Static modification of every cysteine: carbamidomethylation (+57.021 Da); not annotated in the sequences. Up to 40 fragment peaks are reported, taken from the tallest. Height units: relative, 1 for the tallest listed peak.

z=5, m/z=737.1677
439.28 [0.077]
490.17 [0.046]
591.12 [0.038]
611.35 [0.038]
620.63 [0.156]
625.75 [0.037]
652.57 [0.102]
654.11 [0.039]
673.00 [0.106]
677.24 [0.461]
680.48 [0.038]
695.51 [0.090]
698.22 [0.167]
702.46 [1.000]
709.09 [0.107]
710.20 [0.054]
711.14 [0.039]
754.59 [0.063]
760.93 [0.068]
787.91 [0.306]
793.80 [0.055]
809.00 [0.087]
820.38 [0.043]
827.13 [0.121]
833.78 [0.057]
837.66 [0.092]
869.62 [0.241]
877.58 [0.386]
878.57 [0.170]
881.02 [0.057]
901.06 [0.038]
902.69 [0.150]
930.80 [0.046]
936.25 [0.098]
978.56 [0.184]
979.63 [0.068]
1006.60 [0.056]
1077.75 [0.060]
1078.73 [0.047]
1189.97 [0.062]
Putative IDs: no reliable match

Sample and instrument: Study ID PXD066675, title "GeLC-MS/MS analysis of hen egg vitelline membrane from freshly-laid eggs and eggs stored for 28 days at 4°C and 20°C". This sample is of Gallus gallus origin. The study asks how the proteome of the hen egg vitelline membrane changes during 28 days of egg storage at 4 °C and at 20 °C. Membranes from freshly laid eggs and from stored eggs were pooled (six pools of four eggs per condition) and analysed by label-free GeLC-MS/MS in technical triplicate. Experimental condition: strain: Lohmann Tradition laying hens; material: egg vitelline membrane; time: 28 days storage; treatment: storage at 20 °C. Digested with trypsin. What were the spectra measured on? LTQ Orbitrap Velos. Fragment masses are of low resolution, good to about 0.5 m/z.